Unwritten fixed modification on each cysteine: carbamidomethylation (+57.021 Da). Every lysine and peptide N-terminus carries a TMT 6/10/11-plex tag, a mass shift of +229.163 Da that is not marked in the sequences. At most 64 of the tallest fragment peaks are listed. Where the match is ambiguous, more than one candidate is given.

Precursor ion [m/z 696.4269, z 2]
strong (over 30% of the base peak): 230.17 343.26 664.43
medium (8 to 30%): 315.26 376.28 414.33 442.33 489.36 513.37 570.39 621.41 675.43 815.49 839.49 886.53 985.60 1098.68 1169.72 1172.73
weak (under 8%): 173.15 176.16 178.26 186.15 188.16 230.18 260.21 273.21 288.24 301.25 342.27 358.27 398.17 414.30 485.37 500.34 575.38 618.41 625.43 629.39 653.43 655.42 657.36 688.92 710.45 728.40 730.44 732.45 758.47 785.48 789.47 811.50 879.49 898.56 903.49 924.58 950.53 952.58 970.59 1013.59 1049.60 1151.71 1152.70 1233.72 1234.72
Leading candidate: LVAGM(ox)GEIK (0.99)
Mods: oxidation on M5 | Elemental formula: C56[13C]8H112N12[15N]2O17S | Monoisotopic mass: 1390.8260 Da | Intensity explained: 77% | Cleavages seen: 8 of 8 | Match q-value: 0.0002 | Protein: Probable glycine dehydrogenase (decarboxylating) subunit 1 (gcvPA, B8FT31) | Protein positions: 438-446 | Protein's organism: Desulfitobacterium hafniense | Measured neutral mass: 1390.839 Da
Peak assignments: 376.28: y1+ +K; 489.36: y2+ +I; 618.41: y3+ +E; 675.43: y4+ +G; 879.49: y6+ +GM(ox); 950.53: y7+ +A; 1049.60: y8+ +V; 343.26: b1+ +L; 442.33: b2+ +V; 513.37: b3+ +A; 570.39: b4+ +G; 903.49: b7+ +M(ox)GE; 358.27: y1-H2O+; 758.47: y5-CH4SO+; 815.49: y6-CH4SO+; 886.53: y7-CH4SO+; 985.60: y8-CH4SO+; 653.43: b5-CH4SO+; 710.45: b6-CH4SO+; 839.49: b7-CH4SO+; 952.58: b8-CH4SO+; 315.26: a1+; 414.33: a2+; 485.37: a3+; 664.43: prec-CH4SO++; 230.17: tag ion

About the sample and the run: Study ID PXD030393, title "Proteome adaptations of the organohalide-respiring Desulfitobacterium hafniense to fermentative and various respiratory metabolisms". This sample is of Desulfitobacterium hafniense DCB-2 origin. Sample conditions: strain: DCB-2; material: cells; extract: OFF-Gel peptide fraction; fraction: 07. The proteins were cleaved with trypsin. MS/MS on Orbitrap Fusion Lumos, fragmentation by HCD.